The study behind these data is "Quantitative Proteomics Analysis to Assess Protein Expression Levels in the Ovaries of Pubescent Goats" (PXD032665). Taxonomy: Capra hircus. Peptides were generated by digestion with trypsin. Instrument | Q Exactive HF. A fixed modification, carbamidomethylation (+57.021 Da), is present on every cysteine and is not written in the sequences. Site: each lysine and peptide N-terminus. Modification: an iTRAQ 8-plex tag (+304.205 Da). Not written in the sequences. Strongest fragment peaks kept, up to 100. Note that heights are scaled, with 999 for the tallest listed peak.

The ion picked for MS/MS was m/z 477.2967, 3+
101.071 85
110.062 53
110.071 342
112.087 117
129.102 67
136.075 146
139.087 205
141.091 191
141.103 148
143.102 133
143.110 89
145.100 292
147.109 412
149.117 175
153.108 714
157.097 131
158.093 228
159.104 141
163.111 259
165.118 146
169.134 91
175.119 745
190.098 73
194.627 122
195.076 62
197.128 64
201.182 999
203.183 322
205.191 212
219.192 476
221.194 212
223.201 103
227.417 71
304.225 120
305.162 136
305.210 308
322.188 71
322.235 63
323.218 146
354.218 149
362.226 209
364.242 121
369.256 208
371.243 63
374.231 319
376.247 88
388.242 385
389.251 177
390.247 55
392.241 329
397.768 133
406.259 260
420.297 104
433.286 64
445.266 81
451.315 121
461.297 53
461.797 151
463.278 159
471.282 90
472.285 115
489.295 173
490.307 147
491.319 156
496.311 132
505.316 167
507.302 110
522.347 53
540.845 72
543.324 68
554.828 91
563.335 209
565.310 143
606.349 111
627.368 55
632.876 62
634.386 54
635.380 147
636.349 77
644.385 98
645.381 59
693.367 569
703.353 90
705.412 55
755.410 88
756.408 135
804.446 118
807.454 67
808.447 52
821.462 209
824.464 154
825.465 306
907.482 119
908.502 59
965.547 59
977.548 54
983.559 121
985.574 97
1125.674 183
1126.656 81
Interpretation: KGAGSVFR [confident, 99%]
Mods: only the fixed ones
Mass error: +1.4 ppm
Explained intensity: 21%
Backbone bonds with an ion: 7 of 7
Source protein: Ribosomal protein L8 (RPL8, A0A8C2S0D9)
Order taken from the database: none
Annotated peaks:
y1	175.119
y2	322.188
y5	565.310
y6	636.349
y7	693.367
b1++	369.256
b2++	397.768
b3++	433.286
b4++	461.797
b5++	505.316
y1-NH3	158.093
y2-NH3	305.162
b2-NH3++	389.251
b5-H2O++	496.311
immonium R-NH3	112.087
cleaved tag	305.210